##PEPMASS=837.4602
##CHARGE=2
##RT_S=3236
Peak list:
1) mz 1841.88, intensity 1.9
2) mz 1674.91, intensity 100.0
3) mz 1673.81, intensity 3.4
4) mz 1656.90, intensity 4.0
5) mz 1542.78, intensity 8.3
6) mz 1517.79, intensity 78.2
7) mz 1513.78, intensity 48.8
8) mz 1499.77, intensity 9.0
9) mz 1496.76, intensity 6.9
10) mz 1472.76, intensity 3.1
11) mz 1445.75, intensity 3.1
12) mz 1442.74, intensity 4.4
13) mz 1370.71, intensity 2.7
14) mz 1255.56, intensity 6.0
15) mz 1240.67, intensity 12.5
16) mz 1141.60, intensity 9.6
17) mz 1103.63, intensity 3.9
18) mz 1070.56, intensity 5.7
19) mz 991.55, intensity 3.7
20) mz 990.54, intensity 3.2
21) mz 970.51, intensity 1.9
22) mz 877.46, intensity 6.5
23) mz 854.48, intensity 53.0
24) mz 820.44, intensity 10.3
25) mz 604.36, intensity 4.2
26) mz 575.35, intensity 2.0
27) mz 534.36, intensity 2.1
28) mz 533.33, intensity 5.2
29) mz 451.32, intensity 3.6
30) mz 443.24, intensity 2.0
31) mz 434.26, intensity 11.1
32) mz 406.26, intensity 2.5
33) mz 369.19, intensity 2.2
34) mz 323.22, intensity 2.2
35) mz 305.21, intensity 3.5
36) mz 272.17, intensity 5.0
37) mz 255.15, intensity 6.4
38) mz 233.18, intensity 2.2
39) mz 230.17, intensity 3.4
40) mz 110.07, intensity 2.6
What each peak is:
* 255.15 = y2-NH3
* 272.17 = y2
* 305.21 = cleaved tag
* 369.19 = y3-NH3
* 406.26 = a1
* 434.26 = b1
* 443.24 = y4
* 533.33 = b2
* 604.36 = b3
* 820.44 = b5
* 854.48 = y8
* 877.46 = b6
* 990.54 = b7
* 991.55 = b7 isotope
* 1070.56 = y10
* 1103.63 = b8
* 1141.60 = y11
* 1240.67 = y12
Best candidate: [TMTpro]-EVATDGLLQGNPR
Probability: 0.99
Modifications: a TMTpro tag on the N-terminus | Formula: C65[13C]7H121N19[15N]2O24 | Matched intensity: 33% | Bonds covered: 9 of 12 | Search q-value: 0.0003 | Organism: Rattus norvegicus | Observed mass: 1672.906 Da | Order not fixed by the main ion series: T4-D5, G10-N11, P12-R13

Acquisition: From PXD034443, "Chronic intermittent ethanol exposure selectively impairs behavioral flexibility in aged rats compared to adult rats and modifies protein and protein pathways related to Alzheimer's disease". Species sampled: Rattus norvegicus. The sample: material: hippocampus; time: aged (70 weeks old at start); tmt mix: ethanol gavage and water gavage rats; fraction: 18. Cleaved with trypsin. The spectra were recorded on Q Exactive HF.